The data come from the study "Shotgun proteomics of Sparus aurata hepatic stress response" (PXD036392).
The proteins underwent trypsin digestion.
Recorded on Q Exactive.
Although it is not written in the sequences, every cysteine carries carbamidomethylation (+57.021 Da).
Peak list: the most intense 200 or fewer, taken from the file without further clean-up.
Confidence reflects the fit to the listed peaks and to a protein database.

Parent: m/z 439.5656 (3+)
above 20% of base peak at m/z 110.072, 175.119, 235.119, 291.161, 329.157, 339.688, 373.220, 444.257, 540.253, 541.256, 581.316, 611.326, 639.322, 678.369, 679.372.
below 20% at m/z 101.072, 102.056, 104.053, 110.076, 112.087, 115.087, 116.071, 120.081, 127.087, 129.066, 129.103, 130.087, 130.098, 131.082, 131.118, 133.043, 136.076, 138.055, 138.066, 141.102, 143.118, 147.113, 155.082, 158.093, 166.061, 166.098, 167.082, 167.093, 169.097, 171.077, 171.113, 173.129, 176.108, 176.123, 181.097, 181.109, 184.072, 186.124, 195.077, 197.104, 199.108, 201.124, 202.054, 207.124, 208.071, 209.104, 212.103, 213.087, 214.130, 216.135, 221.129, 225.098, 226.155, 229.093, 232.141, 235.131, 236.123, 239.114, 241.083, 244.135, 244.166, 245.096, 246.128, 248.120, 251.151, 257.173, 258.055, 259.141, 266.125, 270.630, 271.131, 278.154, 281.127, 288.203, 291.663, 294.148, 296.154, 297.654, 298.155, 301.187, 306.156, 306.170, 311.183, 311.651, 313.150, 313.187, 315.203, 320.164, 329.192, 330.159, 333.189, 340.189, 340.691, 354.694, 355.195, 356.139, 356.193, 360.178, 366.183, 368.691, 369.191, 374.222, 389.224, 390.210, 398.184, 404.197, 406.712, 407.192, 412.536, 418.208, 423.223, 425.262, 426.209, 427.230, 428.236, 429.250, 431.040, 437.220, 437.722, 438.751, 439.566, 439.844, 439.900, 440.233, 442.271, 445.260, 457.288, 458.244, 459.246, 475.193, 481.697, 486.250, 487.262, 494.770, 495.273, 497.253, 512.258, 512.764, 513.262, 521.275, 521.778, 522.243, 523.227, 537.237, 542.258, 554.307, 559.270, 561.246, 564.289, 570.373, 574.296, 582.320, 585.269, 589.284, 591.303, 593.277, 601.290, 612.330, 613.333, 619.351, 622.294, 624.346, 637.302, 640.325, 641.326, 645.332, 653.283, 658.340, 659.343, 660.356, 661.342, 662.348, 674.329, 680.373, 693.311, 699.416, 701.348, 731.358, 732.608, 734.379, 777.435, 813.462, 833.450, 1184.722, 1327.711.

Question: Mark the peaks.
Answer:
b_5 540.25
y_6 678.37
y_4 444.26
a_6 611.33
b_6 639.32
y_5 581.32
y_3 373.22
Imm-H 110.07
int. PH 235.12
y_6²⁺ 339.69
b_5 iso1 541.26
b_3 329.16
y_1 175.12
y_5²⁺ 291.16
y_6 iso1 679.37
b_6 iso1 640.33
a_6 iso1 612.33
y_5 iso1 582.32
prec³⁺ 439.57
int. PH-CO 207.12
y_4 iso1 445.26
int. PN 212.10
prec³⁺ iso1 439.90
y_3-NH3 356.19
b_10-H2O²⁺ 512.26
b_2-NH3 197.10
b_4 426.21
y_5²⁺ iso1 291.66
y_3 iso1 374.22
y_6²⁺ iso1 340.19
b_8²⁺ 437.22
int. HA 209.10
b_6-NH3²⁺ 311.65
y_4-NH3 427.23
b_8²⁺ iso1 437.72
y_6 iso2 680.37
b_5²⁺ 270.63
b_7²⁺ 368.69
b_6²⁺ 320.16
b_2 214.13
prec³⁺ iso2 440.23
int. PHA 306.16
b_5-H2O 522.24
b_5 iso2 542.26
b_5-NH3 523.23
int. PT 199.11
y_9²⁺ 494.77
int. AP 169.10
y_7 777.44
Imm-R-NH3 112.09
y_1-NH3 158.09
a_6 iso2 613.33
y_5-NH3 564.29
b_3 iso1 330.16
y_6-NH3 661.34
int. PT-CO 171.11
int. RDP 369.19
int. PT-H2O 181.10
b_6 iso2 641.33
int. HA-CO 181.11
y_9²⁺ iso1 495.27
int. AP-CO 141.10
b_6-NH3 622.29
int. DP 213.09
b_7-NH3²⁺ 360.18
y_6-H2O 660.36
b_10-H2O²⁺ iso1 512.76
y_1 iso1 176.12
int. PH iso1 236.12
y_6²⁺ iso2 340.69
y_7²⁺ 389.22
y_2-NH3 259.14
y_4-NH3 iso1 428.24

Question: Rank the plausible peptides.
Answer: GRDPNVPHAPTR - near certain, 99%

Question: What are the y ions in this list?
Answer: y1, y3, y4, y5, y6, y7 and y9.